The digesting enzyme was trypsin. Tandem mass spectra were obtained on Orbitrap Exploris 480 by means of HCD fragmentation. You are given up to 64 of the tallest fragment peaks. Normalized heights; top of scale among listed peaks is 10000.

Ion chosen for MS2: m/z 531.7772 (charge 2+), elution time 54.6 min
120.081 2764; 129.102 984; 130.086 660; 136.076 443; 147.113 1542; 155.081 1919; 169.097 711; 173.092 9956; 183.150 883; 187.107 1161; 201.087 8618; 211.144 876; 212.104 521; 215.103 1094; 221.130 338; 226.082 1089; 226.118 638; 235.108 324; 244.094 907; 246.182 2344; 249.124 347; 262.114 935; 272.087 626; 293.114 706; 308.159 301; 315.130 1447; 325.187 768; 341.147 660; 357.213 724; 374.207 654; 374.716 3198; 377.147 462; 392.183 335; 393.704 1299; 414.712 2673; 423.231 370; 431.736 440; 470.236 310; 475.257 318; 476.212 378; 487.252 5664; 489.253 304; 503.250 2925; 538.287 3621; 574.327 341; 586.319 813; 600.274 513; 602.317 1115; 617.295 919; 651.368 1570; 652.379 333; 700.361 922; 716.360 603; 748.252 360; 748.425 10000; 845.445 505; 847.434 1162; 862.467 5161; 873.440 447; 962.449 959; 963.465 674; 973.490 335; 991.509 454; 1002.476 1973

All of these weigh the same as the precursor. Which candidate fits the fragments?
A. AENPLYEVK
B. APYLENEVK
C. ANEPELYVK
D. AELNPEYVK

(A)
b and y ions with a match: 11 for A, 4 for B, 7 for C and 7 for D.

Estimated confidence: very strong
Peak labels: 147.113 is y1, 246.182 is y2, 538.287 is y4, 651.368 is y5, 748.425 is y6, 374.716 is y6++, 862.467 is y7, 431.736 is y7++, 991.509 is y8, 201.087 is b2, 315.130 is b3, 129.102 is y1-H2O, 130.086 is y1-NH3, 357.213 is y3-H2O, 845.445 is y7-NH3, 973.490 is y8-H2O, 487.252 is y8-H2O++, 173.092 is a2, 183.150 is int(PL-CO), 211.144 is int(PL), 212.104 is int(NP), 226.082 is int(EN-H2O), 244.094 is int(EN), 293.114 is int(YE), 325.187 is int(NPL), 341.147 is int(ENP), 374.207 is int(PLY), 392.183 is int(YEV), 503.250 is int(PLYE), 602.317 is int(PLYEV), 136.076 is Y immonium
Likely co-fragmented peptide: VDFNVPQDK, charge 2, m/z 531.27; its peaks: 215.103 is b2, 476.212 is b4, 586.319 is y5, 700.361 is y6, 847.434 is y7